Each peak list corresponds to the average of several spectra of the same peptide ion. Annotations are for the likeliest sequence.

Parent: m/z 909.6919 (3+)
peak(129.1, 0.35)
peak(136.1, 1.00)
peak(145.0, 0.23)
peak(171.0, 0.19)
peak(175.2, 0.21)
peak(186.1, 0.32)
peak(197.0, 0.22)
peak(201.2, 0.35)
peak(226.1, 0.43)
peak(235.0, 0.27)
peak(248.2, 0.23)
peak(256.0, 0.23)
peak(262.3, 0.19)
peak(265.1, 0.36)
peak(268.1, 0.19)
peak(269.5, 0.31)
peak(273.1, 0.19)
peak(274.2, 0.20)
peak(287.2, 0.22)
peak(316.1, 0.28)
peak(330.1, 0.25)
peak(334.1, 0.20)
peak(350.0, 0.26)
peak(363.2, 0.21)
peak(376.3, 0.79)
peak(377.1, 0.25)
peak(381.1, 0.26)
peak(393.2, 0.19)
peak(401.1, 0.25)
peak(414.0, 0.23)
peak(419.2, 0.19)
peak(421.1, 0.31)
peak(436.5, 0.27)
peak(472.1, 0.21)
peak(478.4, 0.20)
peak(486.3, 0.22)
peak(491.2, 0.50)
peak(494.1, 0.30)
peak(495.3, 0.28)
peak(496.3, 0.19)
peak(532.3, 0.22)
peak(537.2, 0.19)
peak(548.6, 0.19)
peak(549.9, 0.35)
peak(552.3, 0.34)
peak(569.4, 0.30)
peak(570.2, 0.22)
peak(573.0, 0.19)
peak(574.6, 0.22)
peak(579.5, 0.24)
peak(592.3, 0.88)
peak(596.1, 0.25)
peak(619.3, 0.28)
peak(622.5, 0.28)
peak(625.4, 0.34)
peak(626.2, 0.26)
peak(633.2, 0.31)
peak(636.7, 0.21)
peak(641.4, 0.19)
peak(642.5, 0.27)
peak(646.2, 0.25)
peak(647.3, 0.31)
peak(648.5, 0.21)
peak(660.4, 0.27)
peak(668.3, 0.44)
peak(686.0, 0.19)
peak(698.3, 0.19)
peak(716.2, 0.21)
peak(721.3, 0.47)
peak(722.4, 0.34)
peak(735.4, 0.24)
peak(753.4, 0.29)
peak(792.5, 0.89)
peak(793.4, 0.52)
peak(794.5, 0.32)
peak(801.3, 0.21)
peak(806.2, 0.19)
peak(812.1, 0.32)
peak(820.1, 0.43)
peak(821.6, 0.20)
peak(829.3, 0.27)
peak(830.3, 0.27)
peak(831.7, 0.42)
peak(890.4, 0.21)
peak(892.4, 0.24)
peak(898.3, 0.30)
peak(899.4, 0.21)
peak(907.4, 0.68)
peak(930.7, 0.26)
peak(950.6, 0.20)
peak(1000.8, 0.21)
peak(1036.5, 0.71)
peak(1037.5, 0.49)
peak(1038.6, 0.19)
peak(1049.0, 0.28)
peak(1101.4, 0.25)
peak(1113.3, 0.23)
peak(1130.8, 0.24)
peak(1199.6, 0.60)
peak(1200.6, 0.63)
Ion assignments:
175.2 → y1 +R
262.3 → y2 +S
376.3 → y3 +N
491.2 → y4 +D
592.3 → y5 +T
721.3 → y6 +E
792.5 → y7 +A
907.4 → y8 +D
1036.5 → y9 +E
1199.6 → y10 +Y
235.0 → b2 +SM[+15.9949]
421.1 → b4 +DA
890.4 → y8-NH3
1101.4 → b11-H3PO4
393.2 → a4
716.2 → b7-H3PO4 or b14-H3PO4++
829.3 → b8-H3PO4 or y14++
136.1 → immonium Y
377.1 → y3 M+1
793.4 → y7 M+1
1037.5 → y9 M+1
Potential peptides:
* SM[+15.9949]DAES[+79.9663]PISGQISEYEDAETDNSR	more likely than not, 75%
* SM[+15.9949]DAESPISGQIS[+79.9663]EYEDAETDNSR	less likely, 20%
* SM[+15.9949]DAESPIS[+79.9663]GQISEYEDAETDNSR	less likely, 5%
The doubt is over which residue is modified.

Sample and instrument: Sample species: Zea mays. Fragment ions were generated by HCD. MS2 resolution: low (0.5 m/z tolerance).